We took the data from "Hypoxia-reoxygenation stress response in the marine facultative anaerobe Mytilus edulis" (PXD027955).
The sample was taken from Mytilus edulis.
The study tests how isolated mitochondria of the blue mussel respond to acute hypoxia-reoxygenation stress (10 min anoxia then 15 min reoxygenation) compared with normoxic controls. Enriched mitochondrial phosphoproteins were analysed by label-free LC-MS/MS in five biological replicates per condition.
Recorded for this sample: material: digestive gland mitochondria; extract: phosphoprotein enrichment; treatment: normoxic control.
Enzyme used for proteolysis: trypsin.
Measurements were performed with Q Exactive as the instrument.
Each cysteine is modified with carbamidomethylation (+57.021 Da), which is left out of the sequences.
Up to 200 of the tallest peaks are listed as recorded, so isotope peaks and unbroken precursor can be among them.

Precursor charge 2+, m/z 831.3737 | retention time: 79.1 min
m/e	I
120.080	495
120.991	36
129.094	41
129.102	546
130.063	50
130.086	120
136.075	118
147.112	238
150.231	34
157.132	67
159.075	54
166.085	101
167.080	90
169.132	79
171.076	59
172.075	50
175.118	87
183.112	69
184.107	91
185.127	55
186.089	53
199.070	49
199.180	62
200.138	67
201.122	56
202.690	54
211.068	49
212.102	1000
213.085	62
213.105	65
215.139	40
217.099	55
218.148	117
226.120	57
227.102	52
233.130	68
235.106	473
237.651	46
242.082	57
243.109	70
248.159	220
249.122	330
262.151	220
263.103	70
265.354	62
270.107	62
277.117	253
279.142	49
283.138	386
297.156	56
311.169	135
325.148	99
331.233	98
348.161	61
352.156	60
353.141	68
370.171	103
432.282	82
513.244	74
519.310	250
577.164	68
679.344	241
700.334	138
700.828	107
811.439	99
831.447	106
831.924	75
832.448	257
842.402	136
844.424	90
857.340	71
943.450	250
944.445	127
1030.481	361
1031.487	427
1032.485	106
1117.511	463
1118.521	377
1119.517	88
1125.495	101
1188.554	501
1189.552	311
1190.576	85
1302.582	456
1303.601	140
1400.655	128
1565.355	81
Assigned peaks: 120.08 -> F immonium, 129.10 -> y1-H2O+, 130.09 -> y1-NH3+, 136.08 -> Y immonium, 147.11 -> y1+, 157.13 -> internal LA-CO, 159.08 -> internal AS, 184.11 -> internal PN-CO, 185.13 -> internal LA, 200.14 -> y2-H2O+, 201.12 -> y2-NH3+, 212.10 -> internal PN, 213.11 -> internal PN M+1, 215.14 -> internal TL, 218.15 -> y2+, 235.11 -> a2+, 263.10 -> b2+, 283.14 -> internal PNA, 331.23 -> y3+, 370.17 -> internal PNAS, 432.28 -> y4+, 519.31 -> y5+, 679.34 -> y6+, 700.33 -> y13++, 842.40 -> y7+, 943.45 -> y8+, 1030.48 -> y9+, 1031.49 -> y9+ M+1, 1032.49 -> y9+ M+2, 1117.51 -> y10+, 1118.52 -> y10+ M+1, 1119.52 -> y10+ M+2, 1188.55 -> y11+, 1189.55 -> y11+ M+1, 1302.58 -> y12+
Proposed peptides:
1) DFPNASSTYCSTLAK: 99%
Molecular formula: C71H108N18O26S
Calculated monoisotopic mass: 1660.7403 Da
Share of listed intensity explained: 64%
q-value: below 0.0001
Protein's organism: Mytilus edulis
Stretches of unproven order: D1-F2